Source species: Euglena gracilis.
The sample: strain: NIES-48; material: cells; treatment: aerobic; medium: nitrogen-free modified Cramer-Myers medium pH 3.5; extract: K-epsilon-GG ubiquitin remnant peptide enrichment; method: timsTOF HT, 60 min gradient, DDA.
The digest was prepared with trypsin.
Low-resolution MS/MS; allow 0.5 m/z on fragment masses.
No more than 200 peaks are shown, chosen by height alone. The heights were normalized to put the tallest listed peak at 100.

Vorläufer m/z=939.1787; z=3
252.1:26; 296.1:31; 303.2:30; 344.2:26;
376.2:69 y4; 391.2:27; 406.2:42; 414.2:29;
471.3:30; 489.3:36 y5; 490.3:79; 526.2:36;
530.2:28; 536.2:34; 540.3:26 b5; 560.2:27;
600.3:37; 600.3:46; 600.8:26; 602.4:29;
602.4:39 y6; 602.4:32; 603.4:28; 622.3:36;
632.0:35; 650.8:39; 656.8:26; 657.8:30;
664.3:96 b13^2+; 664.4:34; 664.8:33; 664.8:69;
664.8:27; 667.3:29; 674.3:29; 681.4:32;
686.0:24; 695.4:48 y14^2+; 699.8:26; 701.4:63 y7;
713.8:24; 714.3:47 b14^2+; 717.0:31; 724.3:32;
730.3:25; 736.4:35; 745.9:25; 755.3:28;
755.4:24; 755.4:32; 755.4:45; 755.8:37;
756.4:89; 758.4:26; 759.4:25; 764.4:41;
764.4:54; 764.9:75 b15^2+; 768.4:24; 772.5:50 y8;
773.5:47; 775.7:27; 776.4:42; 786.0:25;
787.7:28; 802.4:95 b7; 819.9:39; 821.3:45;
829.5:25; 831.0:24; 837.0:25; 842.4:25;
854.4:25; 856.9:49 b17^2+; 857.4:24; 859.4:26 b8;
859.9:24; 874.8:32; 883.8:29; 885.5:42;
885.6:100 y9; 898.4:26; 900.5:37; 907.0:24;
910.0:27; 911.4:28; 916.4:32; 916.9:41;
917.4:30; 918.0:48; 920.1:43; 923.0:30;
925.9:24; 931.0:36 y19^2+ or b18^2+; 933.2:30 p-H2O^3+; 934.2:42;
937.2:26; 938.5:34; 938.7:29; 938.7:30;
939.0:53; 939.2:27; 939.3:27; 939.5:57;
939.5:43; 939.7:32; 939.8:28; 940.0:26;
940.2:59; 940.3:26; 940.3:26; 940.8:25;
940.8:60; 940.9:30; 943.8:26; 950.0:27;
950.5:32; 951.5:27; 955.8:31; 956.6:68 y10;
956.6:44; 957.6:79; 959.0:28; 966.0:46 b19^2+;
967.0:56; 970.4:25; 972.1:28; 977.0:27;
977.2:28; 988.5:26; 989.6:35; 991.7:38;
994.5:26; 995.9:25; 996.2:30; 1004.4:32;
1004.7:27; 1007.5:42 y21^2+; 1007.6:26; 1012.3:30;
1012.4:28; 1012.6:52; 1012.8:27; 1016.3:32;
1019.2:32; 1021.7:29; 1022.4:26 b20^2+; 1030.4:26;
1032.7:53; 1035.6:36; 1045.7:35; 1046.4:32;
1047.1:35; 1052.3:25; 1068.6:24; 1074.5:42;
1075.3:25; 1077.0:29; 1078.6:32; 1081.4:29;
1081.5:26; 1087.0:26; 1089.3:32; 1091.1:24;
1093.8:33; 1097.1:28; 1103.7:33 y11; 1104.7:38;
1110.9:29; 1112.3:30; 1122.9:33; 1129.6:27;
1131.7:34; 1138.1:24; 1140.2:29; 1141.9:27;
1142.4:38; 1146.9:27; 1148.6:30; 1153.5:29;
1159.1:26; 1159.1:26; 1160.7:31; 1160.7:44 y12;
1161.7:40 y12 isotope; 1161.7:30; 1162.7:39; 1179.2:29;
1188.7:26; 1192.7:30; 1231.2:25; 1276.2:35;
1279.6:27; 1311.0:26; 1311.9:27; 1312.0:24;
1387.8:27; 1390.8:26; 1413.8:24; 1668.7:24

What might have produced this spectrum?
VVGFHYVGPNAGEVTQGFALAVILGATK
Confidence: very strong
Not ruled out: none